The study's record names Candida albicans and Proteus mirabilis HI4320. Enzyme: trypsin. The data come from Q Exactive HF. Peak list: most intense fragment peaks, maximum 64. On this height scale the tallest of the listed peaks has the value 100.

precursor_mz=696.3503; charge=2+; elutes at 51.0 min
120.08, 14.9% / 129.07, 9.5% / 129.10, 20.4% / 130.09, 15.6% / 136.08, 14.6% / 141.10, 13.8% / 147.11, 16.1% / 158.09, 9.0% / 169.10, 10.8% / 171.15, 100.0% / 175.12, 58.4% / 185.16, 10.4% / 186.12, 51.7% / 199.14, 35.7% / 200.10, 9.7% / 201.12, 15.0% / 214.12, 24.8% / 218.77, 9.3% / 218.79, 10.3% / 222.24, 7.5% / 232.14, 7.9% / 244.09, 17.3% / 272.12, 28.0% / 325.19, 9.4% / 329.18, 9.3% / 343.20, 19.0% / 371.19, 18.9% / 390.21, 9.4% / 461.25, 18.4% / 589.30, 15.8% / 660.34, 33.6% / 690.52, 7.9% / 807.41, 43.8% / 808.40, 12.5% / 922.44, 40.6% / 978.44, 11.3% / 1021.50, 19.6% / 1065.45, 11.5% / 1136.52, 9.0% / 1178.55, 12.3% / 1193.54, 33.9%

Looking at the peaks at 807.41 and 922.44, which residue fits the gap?
The spacing of 115.03 matches aspartate (D), whose residue mass is 115.03.

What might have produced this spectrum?
VVGDVDFAQASQR
Confidence: firm, 99%

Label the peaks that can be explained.
imm. F 120.08; y1-NH3+ 158.09; a2+ 171.15; y1+ 175.12; b2+ 199.14; AQ internal 200.10; VGD internal 272.12; a4+ 343.20; b4+ 371.19; y3+ 390.21; y4+ 461.25; y5+ 589.30; y6+ 660.34; y7+ 807.41; y8+ 922.44; y9+ 1021.50; y10+ 1136.52; y11+ 1193.54

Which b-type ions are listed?
b2 and b4.

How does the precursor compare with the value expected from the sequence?
Calculated m/z 696.3493 implies an error of +1.4 ppm.

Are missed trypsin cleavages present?
There are none.

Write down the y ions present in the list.
y1, y3, y4, y5, y6, y7, y8, y9, y10 and y11.